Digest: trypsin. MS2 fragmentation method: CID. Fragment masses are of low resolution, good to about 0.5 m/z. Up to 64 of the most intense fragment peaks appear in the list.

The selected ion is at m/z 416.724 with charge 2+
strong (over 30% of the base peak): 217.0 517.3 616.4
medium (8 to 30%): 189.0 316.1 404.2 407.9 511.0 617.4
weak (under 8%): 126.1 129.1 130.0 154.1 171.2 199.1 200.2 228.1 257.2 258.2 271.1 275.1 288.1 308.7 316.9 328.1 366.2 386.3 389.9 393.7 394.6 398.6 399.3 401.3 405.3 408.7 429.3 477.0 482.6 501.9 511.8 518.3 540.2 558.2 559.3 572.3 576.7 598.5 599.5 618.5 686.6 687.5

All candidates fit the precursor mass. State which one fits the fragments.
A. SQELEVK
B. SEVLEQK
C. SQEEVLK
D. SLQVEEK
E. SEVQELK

Option B: SEVLEQK. Count of matched b and y ions: 3 for A, 10 for B, 3 for C, 3 for D and 6 for E.

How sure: very high, 99%
What each peak is:
* 189.0 = a2
* 217.0 = b2
* 258.2 = y2-NH3
* 275.1 = y2
* 288.1 = a3
* 308.7 = y5++
* 316.1 = b3
* 386.3 = y3-H2O
* 404.2 = y3
* 405.3 = y3 13C
* 407.9 = precursor-H2O++
* 429.3 = b4
* 517.3 = y4
* 518.3 = y4 13C
* 558.2 = b5
* 616.4 = y5
* 617.4 = y5 13C